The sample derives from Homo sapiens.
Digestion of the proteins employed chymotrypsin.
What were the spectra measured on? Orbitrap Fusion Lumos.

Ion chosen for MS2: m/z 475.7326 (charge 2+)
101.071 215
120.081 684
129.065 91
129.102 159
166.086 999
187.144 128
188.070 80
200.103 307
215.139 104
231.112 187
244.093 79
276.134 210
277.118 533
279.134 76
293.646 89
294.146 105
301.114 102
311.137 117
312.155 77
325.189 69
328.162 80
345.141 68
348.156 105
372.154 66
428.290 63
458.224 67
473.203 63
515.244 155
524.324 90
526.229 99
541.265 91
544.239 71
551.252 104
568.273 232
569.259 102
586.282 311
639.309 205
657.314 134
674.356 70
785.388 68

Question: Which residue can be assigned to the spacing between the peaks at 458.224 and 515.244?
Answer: Gap: 57.020 | Match: glycine (G) | Residue mass: 57.021

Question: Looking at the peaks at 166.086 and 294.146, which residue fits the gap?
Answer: Taking the difference yields 128.060, in agreement with glutamine (Q), residue mass 128.059.

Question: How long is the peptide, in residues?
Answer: Length: 9 residues.

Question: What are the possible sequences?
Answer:
1. LTDQGAAQF 0.99

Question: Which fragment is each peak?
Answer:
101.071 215 immonium Q
120.081 684 immonium F
129.065 91 internal-GA
129.102 159 n/a
166.086 999 y1
187.144 128 a2
188.070 80 n/a
200.103 307 internal-AQ
215.139 104 b2
231.112 187 n/a
244.093 79 internal-DQ
276.134 210 y2-H2O
277.118 533 y2-NH3
279.134 76 n/a
293.646 89 n/a
294.146 105 y2
301.114 102 internal-DQG
311.137 117 n/a
312.155 77 b3-H2O
325.189 69 n/a
328.162 80 internal-QGAA
345.141 68 internal-TDQ
348.156 105 y3-NH3
372.154 66 internal-DQGA
428.290 63 n/a
458.224 67 b4
473.203 63 n/a
515.244 155 b5
524.324 90 n/a
526.229 99 n/a
541.265 91 n/a
544.239 71 n/a
551.252 104 n/a
568.273 232 b6-H2O
569.259 102 b6-NH3
586.282 311 b6
639.309 205 b7-H2O
657.314 134 b7
674.356 70 n/a
785.388 68 n/a